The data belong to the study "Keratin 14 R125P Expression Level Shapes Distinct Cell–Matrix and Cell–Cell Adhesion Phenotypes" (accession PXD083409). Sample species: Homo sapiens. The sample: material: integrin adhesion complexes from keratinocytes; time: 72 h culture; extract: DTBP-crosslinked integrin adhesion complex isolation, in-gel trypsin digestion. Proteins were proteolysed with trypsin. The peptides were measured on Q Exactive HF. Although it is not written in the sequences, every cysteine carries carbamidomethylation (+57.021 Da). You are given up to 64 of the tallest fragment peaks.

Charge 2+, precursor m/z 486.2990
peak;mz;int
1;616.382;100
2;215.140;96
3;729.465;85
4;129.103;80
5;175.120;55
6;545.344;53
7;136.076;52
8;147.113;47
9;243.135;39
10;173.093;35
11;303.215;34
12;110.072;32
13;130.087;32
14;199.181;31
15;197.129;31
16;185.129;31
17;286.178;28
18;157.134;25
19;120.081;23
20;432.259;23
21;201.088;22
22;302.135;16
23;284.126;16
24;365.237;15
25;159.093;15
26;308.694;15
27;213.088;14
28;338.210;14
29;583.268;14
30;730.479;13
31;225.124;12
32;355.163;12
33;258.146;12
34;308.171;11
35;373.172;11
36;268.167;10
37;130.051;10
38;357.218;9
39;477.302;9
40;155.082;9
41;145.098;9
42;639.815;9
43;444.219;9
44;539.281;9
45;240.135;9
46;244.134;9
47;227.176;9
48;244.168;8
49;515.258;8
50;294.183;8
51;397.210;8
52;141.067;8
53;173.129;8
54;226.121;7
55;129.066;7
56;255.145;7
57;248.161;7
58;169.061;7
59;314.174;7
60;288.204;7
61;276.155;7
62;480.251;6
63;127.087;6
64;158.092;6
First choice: ELLALEKR
Match confidence: very strong, 99%
Alternatives: nothing close
PTMs: none
Formula: C43H78N12O13
Calculated mass: 970.5811 Da
Error: +2.4 ppm
Matched intensity: 49%
Cleavages seen: 6 of 7
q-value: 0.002
Source protein: Envoplakin (EVPL, Q92817)
Location: 1059-1066
Taxon: Homo sapiens
Fragment annotation:
* 175.12 = y1
* 303.22 = y2
* 432.26 = y3
* 545.34 = y4
* 616.38 = y5
* 308.69 = y5++
* 729.47 = y6
* 365.24 = y6++
* 243.14 = b2
* 158.09 = y1-NH3
* 225.12 = b2-H2O
* 338.21 = b3-H2O
* 215.14 = a2
* 157.13 = internal LA-CO
* 185.13 = internal LA
* 199.18 = internal LL-CO
* 227.18 = internal LL
* 240.14 = internal EK-H2O
* 258.15 = internal EK
* 314.17 = internal ALE